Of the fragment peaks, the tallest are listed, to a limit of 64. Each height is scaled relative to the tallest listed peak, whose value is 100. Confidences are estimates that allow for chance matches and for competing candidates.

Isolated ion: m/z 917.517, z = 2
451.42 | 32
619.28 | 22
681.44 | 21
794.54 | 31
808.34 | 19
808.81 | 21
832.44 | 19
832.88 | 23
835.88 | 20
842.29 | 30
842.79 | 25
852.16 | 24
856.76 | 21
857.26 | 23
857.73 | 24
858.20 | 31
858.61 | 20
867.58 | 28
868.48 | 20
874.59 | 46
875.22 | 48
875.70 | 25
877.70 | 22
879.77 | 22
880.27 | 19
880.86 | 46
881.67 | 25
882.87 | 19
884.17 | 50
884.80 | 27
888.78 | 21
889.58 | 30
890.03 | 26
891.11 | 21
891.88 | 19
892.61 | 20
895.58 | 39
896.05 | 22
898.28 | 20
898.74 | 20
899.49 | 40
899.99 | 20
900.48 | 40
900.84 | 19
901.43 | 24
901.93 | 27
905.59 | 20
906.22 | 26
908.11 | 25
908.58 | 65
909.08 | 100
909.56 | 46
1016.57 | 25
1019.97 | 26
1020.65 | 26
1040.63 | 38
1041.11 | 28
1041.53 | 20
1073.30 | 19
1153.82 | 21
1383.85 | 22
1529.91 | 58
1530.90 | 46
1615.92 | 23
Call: [+304.2054]-TFQINTFNLK[+304.2054]
ID confidence: 85%
Mods: an iTRAQ 8-plex tag on the N-terminus and an iTRAQ 8-plex tag on K10 | Molecular formula: C71[13C]14H136N20[15N]2O22 | Theoretical neutral mass: 1833.0610 Da | Backbone bonds with an ion: 3 of 9 | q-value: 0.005 | Protein: Lysosome-associated membrane glycoprotein 2 (Lamp2, P17046) | Residues: 343-352 | Precursor neutral mass: 1833.019 Da
Peak identities:
1040.63 y6+
451.42 y1+
794.54 b4+
1383.85 b9+
681.44 b3+
1153.82 y7+

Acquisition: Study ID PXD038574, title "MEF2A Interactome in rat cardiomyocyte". Sample species: Rattus norvegicus. Conditions of this sample: strain: Sprague Dawley; material: primary neonatal cardiomyocytes; treatment: anti-Flag immunoprecipitation; medium: DMEM/F12 with 10% fetal bovine serum; mixed conditions: 3 Flag-MEF2A transfected and 3 non-transfected control IPs. The proteins had been digested by trypsin. Fragmentation by CID; spectra measured on Orbitrap Fusion. Fragment tolerance: 0.5 m/z.